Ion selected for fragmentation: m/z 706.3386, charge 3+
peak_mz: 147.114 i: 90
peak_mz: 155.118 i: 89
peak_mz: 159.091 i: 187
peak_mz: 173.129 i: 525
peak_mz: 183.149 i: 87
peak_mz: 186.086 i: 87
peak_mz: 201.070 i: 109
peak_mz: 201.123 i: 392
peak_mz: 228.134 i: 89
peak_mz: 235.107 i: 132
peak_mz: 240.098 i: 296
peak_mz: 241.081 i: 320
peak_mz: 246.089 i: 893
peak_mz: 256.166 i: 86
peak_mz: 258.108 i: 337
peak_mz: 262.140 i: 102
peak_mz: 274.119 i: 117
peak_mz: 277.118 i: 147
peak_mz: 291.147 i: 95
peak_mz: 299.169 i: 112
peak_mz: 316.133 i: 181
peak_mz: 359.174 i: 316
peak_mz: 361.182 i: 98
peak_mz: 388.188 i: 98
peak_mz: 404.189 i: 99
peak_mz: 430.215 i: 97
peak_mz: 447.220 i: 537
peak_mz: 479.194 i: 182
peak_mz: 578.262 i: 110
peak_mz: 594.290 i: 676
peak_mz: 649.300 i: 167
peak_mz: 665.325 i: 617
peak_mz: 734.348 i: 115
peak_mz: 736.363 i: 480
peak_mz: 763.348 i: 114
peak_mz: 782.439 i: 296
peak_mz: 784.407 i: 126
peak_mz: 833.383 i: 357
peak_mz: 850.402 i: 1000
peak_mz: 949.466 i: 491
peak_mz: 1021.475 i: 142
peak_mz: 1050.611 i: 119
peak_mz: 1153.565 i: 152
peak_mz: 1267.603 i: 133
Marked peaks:
- y1, 147.114
- int(NA), 186.086
- int(NL), 228.134
- int(SF), 235.107
- b2, 246.089
- y2, 262.140
- int(NLA), 299.169
- b3, 359.174
- b4, 430.215
- y4, 447.220
- y5, 594.290
- y6, 665.325
- y7, 736.363
- b8-NH3, 833.383
- b8, 850.402
- y9, 949.466
- b10, 1021.475
- y11, 1153.565
- b12, 1267.603
Sequences that fit:
#1 MNLASSFVNGFVNAAFGQDK	probable, 90%
PTMs: none
Theoretical neutral mass: 2116.0048 Da
Protein: 26S proteasome non-ATPase regulatory subunit 2 (Psmd2, Q8VDM4)
Residues: 370-389
Precursor neutral mass: 2115.994 Da
Order taken from the database: M1-N2, S5-V8, G17-Q18

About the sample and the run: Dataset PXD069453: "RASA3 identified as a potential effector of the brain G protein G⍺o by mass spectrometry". The biological source of the sample is Mus musculus. Sample conditions: material: whole brain lysate immunoprecipitate; treatment: anti-Gαo IP, GDP; dose: 100 µM nucleotide; extract: gel plug in-gel tryptic digest. Enzymatic digestion was performed using trypsin. Measured on Q Exactive Plus.